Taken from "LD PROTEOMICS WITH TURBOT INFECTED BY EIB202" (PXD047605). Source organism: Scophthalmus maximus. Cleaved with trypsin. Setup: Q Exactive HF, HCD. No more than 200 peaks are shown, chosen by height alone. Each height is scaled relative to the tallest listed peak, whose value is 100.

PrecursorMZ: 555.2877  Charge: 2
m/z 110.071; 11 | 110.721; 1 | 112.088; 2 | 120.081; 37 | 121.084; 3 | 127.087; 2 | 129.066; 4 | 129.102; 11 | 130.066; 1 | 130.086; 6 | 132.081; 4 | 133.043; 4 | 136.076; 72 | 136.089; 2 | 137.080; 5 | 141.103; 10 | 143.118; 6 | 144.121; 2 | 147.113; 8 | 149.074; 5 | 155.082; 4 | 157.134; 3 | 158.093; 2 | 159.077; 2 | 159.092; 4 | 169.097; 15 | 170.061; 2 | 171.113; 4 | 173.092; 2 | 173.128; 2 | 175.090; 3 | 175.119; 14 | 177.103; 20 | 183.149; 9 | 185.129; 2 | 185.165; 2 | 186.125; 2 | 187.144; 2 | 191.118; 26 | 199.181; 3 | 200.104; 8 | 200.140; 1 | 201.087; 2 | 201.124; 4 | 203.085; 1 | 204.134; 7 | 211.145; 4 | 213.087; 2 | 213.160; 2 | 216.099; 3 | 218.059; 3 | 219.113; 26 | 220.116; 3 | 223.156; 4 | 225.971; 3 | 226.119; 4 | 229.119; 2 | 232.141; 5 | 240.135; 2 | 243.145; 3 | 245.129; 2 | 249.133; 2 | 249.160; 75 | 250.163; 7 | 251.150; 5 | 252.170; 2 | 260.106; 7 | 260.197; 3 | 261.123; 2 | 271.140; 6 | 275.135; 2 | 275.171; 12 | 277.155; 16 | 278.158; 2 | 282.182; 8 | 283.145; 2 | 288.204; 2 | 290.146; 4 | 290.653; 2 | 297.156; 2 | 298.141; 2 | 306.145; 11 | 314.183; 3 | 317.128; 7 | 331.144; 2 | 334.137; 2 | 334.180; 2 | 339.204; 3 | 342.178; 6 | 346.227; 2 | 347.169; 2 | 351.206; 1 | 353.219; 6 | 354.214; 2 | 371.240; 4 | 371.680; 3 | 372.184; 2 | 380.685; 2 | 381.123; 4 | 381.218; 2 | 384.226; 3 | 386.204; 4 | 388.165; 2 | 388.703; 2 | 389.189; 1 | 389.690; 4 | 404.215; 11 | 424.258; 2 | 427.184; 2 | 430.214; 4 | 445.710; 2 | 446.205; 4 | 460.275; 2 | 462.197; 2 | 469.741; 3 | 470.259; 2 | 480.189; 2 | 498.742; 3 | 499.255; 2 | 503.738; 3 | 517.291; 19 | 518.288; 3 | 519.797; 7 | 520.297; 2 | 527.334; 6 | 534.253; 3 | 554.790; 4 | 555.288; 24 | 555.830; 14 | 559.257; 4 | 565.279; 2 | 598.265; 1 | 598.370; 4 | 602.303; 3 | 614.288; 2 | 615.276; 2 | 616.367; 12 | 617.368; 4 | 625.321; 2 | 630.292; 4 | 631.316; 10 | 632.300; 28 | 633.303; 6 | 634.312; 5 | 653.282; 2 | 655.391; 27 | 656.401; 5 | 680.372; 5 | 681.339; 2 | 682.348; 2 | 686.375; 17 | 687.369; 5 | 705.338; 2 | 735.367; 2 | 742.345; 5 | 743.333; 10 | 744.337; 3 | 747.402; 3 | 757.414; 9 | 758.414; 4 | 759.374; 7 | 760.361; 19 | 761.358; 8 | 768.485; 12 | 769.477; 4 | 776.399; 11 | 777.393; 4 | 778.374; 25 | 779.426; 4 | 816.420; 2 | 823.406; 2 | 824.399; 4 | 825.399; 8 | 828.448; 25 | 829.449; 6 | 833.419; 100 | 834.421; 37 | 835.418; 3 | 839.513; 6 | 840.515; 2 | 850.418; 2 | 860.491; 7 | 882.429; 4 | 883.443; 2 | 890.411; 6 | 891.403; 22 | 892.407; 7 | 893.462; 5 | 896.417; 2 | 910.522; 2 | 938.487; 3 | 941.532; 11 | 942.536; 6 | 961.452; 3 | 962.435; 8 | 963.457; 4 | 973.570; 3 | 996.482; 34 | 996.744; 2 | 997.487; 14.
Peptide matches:
1. LYGC[Carbamidomethyl]VLEAGK (99%)
Chemical formula: C49H80N12O15S | Matched intensity: 37% | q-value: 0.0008 | Order taken from the database: V5-L6
Peaks accounted for: 129.10 y1-H2O | 130.09 y1-NH3 | 133.04 immonium C(cam) | 136.08 immonium Y | 137.08 immonium Y+i | 147.11 y1 | 186.13 y2-H2O | 204.13 y2 | 249.16 a2 | 250.16 a2+i | 275.17 y3 | 277.16 b2 | 278.16 b2+i | 317.13 int GC[Carbamidomethyl]V | 334.18 b3 | 381.12 int YGC[Carbamidomethyl] | 386.20 y4-H2O | 388.70 y7^2 | 404.22 y4 | 430.21 int GC[Carbamidomethyl]VL | 480.19 int YGC[Carbamidomethyl]V | 498.74 y9^2 | 555.29 precursor^2 | 616.37 y6 | 617.37 y6+i | 759.37 y7-NH3 | 776.40 y7 | 833.42 y8 | 834.42 y8+i | 835.42 y8+2i | 963.46 b9 | 996.48 y9 | 997.49 y9+i